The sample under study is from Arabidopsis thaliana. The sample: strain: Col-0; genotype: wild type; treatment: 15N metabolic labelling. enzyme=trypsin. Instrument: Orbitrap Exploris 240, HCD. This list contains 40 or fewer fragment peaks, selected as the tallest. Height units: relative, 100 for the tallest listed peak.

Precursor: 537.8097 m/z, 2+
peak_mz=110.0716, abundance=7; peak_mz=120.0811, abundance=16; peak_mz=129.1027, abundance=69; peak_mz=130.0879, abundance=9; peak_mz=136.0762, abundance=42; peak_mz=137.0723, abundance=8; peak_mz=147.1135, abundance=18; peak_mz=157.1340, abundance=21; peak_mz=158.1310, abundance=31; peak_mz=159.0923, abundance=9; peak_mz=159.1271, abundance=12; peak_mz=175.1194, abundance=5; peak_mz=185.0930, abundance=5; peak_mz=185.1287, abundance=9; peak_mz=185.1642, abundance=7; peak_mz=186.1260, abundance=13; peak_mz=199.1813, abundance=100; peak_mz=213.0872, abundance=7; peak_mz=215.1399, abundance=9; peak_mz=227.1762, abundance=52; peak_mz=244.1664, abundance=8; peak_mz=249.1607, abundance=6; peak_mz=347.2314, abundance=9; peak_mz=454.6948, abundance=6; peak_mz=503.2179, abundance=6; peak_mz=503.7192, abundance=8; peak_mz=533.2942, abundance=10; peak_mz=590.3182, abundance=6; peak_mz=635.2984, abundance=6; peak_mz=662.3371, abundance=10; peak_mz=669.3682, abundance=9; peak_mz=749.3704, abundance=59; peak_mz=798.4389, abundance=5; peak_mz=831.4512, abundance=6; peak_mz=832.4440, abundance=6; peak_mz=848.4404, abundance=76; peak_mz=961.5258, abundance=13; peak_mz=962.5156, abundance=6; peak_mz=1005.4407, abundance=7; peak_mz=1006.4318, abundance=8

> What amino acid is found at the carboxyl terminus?
It is lysine (K).

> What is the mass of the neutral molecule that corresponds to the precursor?
Evaluating 2 × (m/z − 1.00728) gives 1073.605 Da.

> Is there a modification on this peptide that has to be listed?
Negative.

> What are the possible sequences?
LLVSEGESIK
Probability: 99%

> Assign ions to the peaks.
ion	m/z
a2	199.1813
y8	848.4404
y1-H2O	129.1027
y7	749.3704
b2	227.1762
y1	147.1135
y9	961.5258
y5	533.2942
y6	662.3371
y1-NH3	130.0879
y3	347.2314

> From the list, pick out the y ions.
y1, y3, y5, y6, y7, y8 and y9.

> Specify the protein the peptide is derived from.
Cytochrome f (petA, P56771), residues 248 to 257 (shared; other genes: 1).